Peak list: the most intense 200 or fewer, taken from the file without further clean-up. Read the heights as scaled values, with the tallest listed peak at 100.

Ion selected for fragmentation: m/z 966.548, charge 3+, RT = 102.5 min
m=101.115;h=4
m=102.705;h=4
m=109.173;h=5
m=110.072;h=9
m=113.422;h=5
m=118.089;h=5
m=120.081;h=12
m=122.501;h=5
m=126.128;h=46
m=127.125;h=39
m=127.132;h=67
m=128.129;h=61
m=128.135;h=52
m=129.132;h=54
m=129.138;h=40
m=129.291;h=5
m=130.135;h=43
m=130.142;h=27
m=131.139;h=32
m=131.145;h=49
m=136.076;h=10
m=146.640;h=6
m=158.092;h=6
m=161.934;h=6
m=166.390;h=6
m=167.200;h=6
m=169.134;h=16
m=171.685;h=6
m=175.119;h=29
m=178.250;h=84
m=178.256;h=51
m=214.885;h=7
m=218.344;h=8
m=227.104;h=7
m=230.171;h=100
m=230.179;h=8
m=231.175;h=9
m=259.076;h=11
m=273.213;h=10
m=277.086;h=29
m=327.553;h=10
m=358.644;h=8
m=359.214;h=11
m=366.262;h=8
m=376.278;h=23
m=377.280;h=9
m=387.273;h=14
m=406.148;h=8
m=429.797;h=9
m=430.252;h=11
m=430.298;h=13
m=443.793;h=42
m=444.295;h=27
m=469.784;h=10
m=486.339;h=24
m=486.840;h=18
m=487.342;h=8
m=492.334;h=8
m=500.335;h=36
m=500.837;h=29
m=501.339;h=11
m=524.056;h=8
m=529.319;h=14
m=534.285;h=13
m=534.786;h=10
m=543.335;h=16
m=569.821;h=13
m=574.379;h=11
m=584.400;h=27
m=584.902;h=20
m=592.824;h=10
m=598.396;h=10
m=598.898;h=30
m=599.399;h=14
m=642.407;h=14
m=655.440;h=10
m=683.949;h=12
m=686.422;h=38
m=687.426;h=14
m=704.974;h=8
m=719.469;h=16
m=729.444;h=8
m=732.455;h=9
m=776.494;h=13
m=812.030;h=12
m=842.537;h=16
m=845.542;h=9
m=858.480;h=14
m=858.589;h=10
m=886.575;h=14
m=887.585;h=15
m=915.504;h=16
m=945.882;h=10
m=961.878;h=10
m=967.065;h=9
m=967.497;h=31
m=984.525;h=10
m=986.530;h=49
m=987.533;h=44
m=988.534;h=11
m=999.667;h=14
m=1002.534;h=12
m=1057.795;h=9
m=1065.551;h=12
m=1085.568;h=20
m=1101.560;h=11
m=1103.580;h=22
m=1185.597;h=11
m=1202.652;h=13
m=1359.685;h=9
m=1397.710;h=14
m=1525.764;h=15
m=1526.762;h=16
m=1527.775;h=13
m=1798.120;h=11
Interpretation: (tmt)-EAVK(tmt)IPVIGAGGVM(ox)DGQDVAEVLR (90%)
Molecular formula: C121[13C]8H219N31[15N]2O39S; Monoisotopic mass: 2896.6098 Da; Share of listed intensity explained: 53%; Backbone bonds with an ion: 11 of 23; Source protein: Probable nitronate monooxygenase (Dhaf_3815, B8FRS1); Protein positions: 163-186; Measured neutral mass: 2896.622 Da
Ions assigned: 230.171 = cleaved tag, 127.132 = reporter ion, 128.129 = reporter ion, 129.132 = reporter ion, 128.135 = reporter ion, 131.145 = reporter ion, 986.530 = y9, 126.128 = reporter ion, 987.533 = y9 13C, 130.135 = reporter ion, 443.793 = b4 2+, 129.138 = reporter ion, 127.125 = reporter ion, 686.422 = y6, 500.335 = b5 2+, 131.139 = reporter ion, 500.837 = b5 2+ 13C, 175.119 = y1, 130.142 = reporter ion, 444.295 = b4 2+ 13C, 1526.762 = y16-CH4SO 13C, 887.585 = b4 13C, 1525.764 = y16-CH4SO, 999.667 = b5, 1397.710 = y14-CH4SO, 529.319 = b3, 387.273 = y3, 886.575 = b4, 687.426 = y6 13C, 1527.775 = y16-CH4SO 13C2, 1101.560 = y10, 988.534 = y9 13C2, 430.252 = b2, 501.339 = b5 2+ 13C2, 359.214 = b1, 858.589 = a4, 598.396 = b7 2+, 231.175 = cleaved tag 13C, 158.092 = y1-NH3

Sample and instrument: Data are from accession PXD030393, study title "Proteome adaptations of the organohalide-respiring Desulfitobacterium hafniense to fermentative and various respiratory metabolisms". Material from Desulfitobacterium hafniense DCB-2 was analysed. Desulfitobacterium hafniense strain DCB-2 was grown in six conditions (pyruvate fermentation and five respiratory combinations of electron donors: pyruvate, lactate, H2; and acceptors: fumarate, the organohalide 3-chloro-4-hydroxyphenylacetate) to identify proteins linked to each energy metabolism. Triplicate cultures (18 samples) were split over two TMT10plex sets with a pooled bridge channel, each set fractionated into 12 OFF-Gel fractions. Recorded for this sample: strain: DCB-2; material: cells; extract: OFF-Gel peptide fraction; fraction: 01. Peptides were produced with trypsin as the protease. Measured on Orbitrap Fusion Lumos (HCD).